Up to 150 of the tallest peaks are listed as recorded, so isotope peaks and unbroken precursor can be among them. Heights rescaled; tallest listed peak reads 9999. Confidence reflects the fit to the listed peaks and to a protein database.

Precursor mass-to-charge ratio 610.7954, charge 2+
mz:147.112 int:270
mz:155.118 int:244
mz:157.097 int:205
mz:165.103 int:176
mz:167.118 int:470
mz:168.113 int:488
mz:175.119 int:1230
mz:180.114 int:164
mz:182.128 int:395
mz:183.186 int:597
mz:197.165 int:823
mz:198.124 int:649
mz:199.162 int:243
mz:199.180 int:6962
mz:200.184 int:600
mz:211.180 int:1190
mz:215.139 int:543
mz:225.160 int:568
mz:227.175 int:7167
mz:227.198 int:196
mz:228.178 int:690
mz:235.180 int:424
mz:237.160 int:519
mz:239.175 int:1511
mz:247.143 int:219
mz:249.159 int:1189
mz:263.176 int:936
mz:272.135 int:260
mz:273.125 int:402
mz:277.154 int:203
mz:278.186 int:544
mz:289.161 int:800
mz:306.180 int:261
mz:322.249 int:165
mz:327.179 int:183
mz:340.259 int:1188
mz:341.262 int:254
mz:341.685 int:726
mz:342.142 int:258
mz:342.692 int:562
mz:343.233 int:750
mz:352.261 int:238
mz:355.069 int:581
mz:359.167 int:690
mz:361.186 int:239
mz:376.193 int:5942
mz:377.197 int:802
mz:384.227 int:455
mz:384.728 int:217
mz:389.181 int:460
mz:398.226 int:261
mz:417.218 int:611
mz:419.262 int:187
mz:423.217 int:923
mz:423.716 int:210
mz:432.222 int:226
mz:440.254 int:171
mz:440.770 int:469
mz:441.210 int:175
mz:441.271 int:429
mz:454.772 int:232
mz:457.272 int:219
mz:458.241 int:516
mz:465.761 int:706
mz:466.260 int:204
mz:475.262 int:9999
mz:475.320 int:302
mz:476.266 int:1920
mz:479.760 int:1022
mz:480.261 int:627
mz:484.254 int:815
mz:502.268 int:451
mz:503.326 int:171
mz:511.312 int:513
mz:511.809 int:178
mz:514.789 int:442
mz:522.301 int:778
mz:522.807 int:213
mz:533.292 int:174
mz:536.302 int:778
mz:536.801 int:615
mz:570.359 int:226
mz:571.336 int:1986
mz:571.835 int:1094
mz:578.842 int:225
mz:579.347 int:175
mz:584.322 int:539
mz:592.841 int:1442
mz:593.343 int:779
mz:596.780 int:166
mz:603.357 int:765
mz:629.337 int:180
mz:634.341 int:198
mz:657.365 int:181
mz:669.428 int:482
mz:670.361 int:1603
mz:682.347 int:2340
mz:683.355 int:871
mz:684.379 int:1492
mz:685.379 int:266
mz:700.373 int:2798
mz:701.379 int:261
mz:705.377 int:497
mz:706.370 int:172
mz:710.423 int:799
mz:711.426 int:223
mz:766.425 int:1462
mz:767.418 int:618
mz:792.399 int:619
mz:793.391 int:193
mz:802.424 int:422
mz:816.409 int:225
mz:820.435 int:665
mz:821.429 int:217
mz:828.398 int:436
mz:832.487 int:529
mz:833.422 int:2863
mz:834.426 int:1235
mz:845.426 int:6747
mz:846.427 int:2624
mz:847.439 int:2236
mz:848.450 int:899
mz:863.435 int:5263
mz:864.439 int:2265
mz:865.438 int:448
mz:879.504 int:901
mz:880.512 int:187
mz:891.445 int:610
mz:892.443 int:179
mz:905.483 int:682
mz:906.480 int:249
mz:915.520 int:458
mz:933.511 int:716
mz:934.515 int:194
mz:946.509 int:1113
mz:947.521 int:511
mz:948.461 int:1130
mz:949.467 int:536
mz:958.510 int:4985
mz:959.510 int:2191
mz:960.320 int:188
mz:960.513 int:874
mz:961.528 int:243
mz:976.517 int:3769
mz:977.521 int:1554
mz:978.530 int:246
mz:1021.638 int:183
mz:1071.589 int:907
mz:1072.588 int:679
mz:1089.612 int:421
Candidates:
- [Acetyl]-MVGGEATSAVEK (prob. 90%)
Mods: acetylation on the N-terminus | Elemental formula: C50H85N13O20S | Monoisotopic mass: 1219.5755 Da | Precursor error: +0.6 ppm | Bond coverage: 6 of 11 | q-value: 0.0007
Assignments:
y1	147.112
b2	273.125
y5	533.292
y6	634.341
y7	705.377
y8-18	816.409
y9	891.445
y9 isotope	892.443
y10	948.461
y10 isotope	949.467
Probable co-eluting peptide: LEM[Oxidation]YVLNPVK/2 at m/z 611.33, with y3 343.233, y5 570.359, y6 669.428, y7 832.487

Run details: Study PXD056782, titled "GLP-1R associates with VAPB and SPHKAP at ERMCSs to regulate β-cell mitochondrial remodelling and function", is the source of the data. The biological material was derived from Rattus norvegicus. The sample: material: beta cell line (insulinoma cells); extract: anti-FLAG co-immunoprecipitate, on-bead tryptic digest. For digestion, trypsin was used. Run on Q Exactive, fragmented with HCD.